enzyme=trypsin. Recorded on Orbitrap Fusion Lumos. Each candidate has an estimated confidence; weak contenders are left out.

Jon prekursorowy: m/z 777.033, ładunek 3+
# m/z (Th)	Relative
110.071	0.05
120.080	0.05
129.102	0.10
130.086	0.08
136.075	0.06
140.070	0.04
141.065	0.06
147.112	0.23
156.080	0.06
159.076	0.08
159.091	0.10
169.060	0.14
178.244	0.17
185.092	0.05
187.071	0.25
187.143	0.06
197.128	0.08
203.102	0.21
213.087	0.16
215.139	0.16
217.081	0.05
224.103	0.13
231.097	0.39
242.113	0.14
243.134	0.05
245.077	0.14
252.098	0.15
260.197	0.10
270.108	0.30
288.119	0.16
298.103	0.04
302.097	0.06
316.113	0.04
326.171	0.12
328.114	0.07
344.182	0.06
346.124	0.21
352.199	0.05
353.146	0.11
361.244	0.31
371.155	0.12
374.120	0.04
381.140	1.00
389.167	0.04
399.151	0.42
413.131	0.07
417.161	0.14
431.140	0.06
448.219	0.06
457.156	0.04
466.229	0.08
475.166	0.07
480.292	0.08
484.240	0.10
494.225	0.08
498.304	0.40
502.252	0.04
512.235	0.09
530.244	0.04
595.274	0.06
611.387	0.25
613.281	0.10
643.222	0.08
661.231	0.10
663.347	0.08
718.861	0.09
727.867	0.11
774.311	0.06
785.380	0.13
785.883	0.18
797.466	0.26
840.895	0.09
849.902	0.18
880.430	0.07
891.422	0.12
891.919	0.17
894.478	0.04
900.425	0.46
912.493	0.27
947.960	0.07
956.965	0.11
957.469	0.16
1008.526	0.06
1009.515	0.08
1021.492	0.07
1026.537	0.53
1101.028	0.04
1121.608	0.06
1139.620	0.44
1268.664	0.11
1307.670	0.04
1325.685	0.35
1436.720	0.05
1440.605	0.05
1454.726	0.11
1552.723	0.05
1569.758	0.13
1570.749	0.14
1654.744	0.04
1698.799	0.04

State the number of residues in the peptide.
The peptide is 20 residues long.

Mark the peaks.
147.112  y_1 +K
260.197  y_2 +I
361.244  y_3 +T
498.304  y_4 +H
611.387  y_5 +L
797.466  y_6 +W
912.493  y_7 +D
1026.537  y_8 +N
1139.620  y_9 +L
1268.664  y_10 +E
1325.685  y_11 +G
663.347  y_11 2+
1454.726  y_12 +E
727.867  y_12 2+
1569.758  y_13 +D
785.380  y_13 2+
1698.799  y_14 +E
849.902  y_14 2+
900.425  y_15 2+ +T
956.965  y_16 2+ +I
1021.492  y_17 2+ +E
187.071  b_2 +EG
288.119  b_3 +T
417.161  b_4 +E
530.244  b_5 +I
129.102  y_1-H2O
130.086  y_1-NH3
480.292  y_4-H2O
894.478  y_7-H2O
1008.526  y_8-H2O
1009.515  y_8-NH3
1121.608  y_9-H2O
1307.670  y_11-H2O
1436.720  y_12-H2O
718.861  y_12-H2O 2+
1552.723  y_13-NH3
840.895  y_14-H2O 2+
891.422  y_15-H2O 2+
891.919  y_15-NH3 2+
947.960  y_16-H2O 2+
169.060  b_2-H2O
270.108  b_3-H2O
399.151  b_4-H2O
512.235  b_5-H2O
613.281  b_6-H2O
159.076  a_2
389.167  a_4
502.252  a_5
187.143  int(IT-CO)
197.128  int(IT-H2O)
203.102  int(TE-CO)
213.087  int(TE-H2O)
215.139  int(IT)
217.081  int(ED-CO)
231.097  int(TE)
243.134  int(EI)
245.077  int(ED)
298.103  int(EGE-H2O)
302.097  int(DEG)
316.113  int(EGE)
326.171  int(TEI-H2O)
328.114  int(TED-H2O)
344.182  int(TEI)
346.124  int(TED)
352.199  int(LHT)
374.120  int(EDE)
431.140  int(EDEG)
475.166  int(TEDE)
110.071  imm(H)
159.091  imm(W)
785.883  y_13 2+ 13C
957.469  y_16 2+ 13C
1570.749  y_13 13C

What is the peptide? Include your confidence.
EGTEITEDEGELNDWLHTIK [high]

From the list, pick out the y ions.
y1, y2, y3, y4, y5, y6, y7, y8, y9, y10, y11, y12, y13, y14, y15, y16 and y17.

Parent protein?
GTP pyrophosphokinase (CTM50_06790, A0A2D3NBN9), residues 369 to 388; it is shared, with other genes numbering 12.

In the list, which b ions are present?
b2, b3, b4 and b5.